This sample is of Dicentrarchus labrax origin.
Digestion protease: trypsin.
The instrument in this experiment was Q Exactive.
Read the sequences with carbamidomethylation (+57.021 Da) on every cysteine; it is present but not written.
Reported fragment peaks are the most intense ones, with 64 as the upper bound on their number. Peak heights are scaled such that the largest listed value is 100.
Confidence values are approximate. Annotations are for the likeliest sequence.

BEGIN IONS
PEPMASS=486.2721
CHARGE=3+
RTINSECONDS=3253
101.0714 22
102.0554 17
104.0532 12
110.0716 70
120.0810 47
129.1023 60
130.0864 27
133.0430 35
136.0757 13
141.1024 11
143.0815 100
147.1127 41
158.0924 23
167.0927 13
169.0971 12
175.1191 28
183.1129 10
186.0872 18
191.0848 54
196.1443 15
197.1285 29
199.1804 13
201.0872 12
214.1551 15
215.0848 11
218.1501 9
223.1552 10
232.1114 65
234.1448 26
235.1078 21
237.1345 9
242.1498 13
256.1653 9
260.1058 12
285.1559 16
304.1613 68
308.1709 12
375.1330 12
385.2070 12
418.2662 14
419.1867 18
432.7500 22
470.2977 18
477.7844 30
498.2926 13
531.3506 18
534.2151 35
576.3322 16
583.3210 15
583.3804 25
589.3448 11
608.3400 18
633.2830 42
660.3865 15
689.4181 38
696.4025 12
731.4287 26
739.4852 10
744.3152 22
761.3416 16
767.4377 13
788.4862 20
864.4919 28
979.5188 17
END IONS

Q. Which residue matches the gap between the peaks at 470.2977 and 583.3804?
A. A gap of 113.0827 fits leucine or isoleucine (L/I), residue mass 113.0841.

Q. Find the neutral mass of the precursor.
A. The neutral mass is 1455.794 Da, from (m/z − 1.00728) × 3.

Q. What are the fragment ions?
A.
  175.1191 y1 +R
  304.1613 y2 +E
  419.1867 y3 +D
  534.2151 y4 +D
  633.2830 y5 +V
  761.3416 y6 +Q
  470.2977 b4
  583.3804 b5 +I
  158.0924 y1-NH3
  744.3152 y6-NH3
  101.0714 imm Q
  102.0554 imm E

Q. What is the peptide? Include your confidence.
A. LKEVILQVDDER (almost certain, 99%)

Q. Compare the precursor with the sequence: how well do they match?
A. Referenced to the computed m/z of 486.2717, the error is +0.8 ppm.

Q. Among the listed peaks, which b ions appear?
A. b4 and b5.

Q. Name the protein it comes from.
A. Myosin-9 (LOC127357124, A0A8C4IEE6), residues 1852 to 1863.